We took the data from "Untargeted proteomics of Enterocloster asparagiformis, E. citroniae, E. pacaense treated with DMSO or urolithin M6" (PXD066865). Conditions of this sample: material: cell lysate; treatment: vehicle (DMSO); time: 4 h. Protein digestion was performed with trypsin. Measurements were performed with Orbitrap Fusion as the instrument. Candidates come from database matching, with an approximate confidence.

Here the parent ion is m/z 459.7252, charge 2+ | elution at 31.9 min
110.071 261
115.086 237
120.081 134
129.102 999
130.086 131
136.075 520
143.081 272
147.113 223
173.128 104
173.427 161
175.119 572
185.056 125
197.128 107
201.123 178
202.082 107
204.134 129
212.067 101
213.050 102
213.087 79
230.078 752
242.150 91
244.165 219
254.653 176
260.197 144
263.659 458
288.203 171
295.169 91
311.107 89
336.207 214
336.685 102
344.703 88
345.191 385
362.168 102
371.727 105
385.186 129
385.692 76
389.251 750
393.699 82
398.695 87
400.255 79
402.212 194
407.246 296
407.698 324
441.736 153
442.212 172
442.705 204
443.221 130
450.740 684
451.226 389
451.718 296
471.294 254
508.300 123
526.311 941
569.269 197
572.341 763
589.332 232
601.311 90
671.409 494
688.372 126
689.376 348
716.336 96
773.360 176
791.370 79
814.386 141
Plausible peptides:
- DNYHTIR (confidence 99%)
Formula: C39H59N13O13 | Monoisotopic mass: 917.4355 Da | Error: +0.3 ppm | Matched intensity: 38% | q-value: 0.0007 | Measured neutral mass: 917.436 Da | Order taken from the database: none
Ion assignments: 110.07 imm H; 136.08 imm Y; 175.12 y1+; 202.08 a2+; 212.07 b2-H2O+; 213.05 b2-NH3+; 230.08 b2+; 254.65 y4-H2O++; 263.66 y4++; 288.20 y2+; 345.19 y5++; 389.25 y3+; 393.70 y6-NH3++; 402.21 y6++; 508.30 y4-H2O+; 526.31 y4+; 689.38 y5+